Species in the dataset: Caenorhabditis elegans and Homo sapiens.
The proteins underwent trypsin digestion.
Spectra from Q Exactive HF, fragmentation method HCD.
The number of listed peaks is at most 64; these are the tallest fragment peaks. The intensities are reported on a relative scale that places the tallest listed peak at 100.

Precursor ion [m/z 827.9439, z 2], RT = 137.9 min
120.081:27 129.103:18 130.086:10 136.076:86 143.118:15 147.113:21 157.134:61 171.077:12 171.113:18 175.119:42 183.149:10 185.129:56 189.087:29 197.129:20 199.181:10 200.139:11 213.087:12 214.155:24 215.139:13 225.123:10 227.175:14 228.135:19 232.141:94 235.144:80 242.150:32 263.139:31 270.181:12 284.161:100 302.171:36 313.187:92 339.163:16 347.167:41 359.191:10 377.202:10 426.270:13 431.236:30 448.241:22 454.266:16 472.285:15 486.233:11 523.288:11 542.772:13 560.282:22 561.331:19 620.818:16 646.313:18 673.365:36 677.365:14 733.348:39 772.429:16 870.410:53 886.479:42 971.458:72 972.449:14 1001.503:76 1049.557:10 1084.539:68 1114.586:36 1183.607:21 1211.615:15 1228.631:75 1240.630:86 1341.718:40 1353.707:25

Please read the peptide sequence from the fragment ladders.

Precursor m/z = 827.9439, charge = 2+, neutral mass = 1653.873 Da.

y ladder from the C-terminus, baseline water + proton = 19.018:
y1 175.119: +156.101 = R
y2 232.141: +57.022 = G
y3 347.167: +115.026 = D
y? 646.313: +299.146 = perhaps L/I + W (order unknown)
y? 733.348: +87.035 = S
y? 870.410: +137.062 = H
y? 971.458: +101.048 = T
y? 1084.539: +113.081 = L/I
y? 1183.607: +99.068 = V
y? 1240.630: +57.023 = G
y? 1353.707: +113.077 = L/I
Last y -> MH+ (whole peptide): 301.17 = unidentified residues

Stepping through the b ions from the N-terminus, beginning from a proton (1.007):
b2 189.087: +188.080 = perhaps G + M, or S + T (order unknown)
b3 302.171: +113.084 = L/I
b5 472.285: +170.114 = perhaps A + V, or G + L/I (order unknown)

Putting the steps together: [188.080 Da]LLGVLTHS[299.146 Da]DGR. This is not a full sequence. L = Leu or Ile.

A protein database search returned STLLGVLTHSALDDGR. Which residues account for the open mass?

188.080 Da is ST, whose residues add up to 188.080.
299.146 Da is ALD, whose residues add up to 299.148.
The whole peptide comes to 1653.869 Da, against 1653.873 measured.

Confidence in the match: high
Peak labels: internal-LG-CO at 143.118, internal-AL-CO at 157.134, b2-H2O at 171.077, internal-LG at 171.113, y1 at 175.119, internal-AL at 185.129, b2 at 189.087, internal-TL-H2O at 197.129, internal-LL-CO at 199.181, internal-TL at 215.139, internal-LL at 227.175, y2 at 232.141, internal-LGV at 270.181, b3-H2O at 284.161, b3 at 302.171, y3 at 347.167, b5-H2O at 454.266, b5 at 472.285, y9^2 at 486.233, y10^2 at 542.772, y12^2 at 620.818, y6 at 646.313, y13^2 at 677.365, y7 at 733.348, y8 at 870.410, y9 at 971.458, y10 at 1084.539, y11 at 1183.607, y12 at 1240.630, y13 at 1353.707